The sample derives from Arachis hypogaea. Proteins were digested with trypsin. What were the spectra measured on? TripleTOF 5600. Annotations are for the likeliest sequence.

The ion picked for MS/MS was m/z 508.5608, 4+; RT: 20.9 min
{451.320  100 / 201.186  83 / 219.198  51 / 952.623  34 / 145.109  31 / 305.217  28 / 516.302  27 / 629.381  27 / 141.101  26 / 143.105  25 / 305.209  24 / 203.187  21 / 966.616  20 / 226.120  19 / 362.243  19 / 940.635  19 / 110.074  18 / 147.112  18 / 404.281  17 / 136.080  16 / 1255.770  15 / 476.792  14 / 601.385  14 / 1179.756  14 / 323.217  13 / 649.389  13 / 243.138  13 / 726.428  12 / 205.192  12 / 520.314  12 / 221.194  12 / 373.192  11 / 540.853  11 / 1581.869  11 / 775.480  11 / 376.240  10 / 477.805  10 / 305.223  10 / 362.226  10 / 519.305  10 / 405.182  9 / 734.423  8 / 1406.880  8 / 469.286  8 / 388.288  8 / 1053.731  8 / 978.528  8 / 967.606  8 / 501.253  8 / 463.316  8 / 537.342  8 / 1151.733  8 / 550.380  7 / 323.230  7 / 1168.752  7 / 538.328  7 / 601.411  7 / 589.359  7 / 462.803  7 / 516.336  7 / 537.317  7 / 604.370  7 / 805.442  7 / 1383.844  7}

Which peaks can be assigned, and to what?
451.320 is y1; 940.635 is y3; 1053.731 is y4; 1168.752 is y5; 1255.770 is y6; 516.302 is b3; 629.381 is b4; 978.528 is b7; 1151.733 is y5-NH3

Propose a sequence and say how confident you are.
[iTRAQ8plex]-GPGLFSDIGK[iTRAQ8plex]K[iTRAQ8plex] [high]

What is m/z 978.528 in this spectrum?
Assignment for m/z 978.528: b7, i.e. the first 7 residues (GPGLFSD), charge 1+.

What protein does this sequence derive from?
Mitochondrial outer membrane protein porin (Ahy_Scaffold1g106999, A0A444WU52), residues 4 to 14.